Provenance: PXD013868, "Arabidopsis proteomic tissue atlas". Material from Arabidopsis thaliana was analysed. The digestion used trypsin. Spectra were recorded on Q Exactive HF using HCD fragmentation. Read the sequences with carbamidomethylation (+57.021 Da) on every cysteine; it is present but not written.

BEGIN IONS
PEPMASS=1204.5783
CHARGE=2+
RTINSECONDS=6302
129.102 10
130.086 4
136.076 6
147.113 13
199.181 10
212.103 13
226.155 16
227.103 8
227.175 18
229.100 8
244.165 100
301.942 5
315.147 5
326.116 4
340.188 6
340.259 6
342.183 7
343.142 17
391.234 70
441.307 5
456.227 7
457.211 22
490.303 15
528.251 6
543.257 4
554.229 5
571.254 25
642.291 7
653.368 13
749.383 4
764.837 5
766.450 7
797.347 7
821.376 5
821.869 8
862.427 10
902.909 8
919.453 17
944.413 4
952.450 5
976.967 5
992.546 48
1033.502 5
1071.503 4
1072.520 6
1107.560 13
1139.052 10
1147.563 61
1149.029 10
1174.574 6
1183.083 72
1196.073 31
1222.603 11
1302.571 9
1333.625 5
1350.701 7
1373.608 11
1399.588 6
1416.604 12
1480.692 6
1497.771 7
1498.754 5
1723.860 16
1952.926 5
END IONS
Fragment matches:
y2	244.165
y3	391.234
y19^2	1147.563
y8	992.546
prec-17^2	1196.073
b5	571.254
internal PMID	457.211
b3	343.142
y15^2	919.453
y14	1723.860
y2-18	226.155
y4	490.303
b2	212.103
y1	147.113
y5	653.368
b12	1416.604
y10	1222.603
y1-18	129.102
y19-17^2	1139.052
y14^2	862.427
internal PE	227.103
internal PM	229.100
y11	1350.701
y6	766.450
internal PMI	342.183
b4	456.227
b11-18^2	642.291
y12	1497.771
immonium Y	136.076
b12-17	1399.588
internal PEL	340.188
y16^2	976.967
a3	315.147
y17^2	1033.502
y16	1952.926
y1-17	130.086
a5	543.257
y12^2	749.383
Best candidate: [+43.0058]-APMIDNPEFKDDPELYVFPK 85%
Chemical formula: C111H162N24O34S; Precursor mass error: +0.6 ppm; Explained intensity: 72%; Bond coverage: 16 of 19; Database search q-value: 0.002; Measured neutral mass: 2407.142 Da; Order not shown by the fragments: P7-E8, P13-E14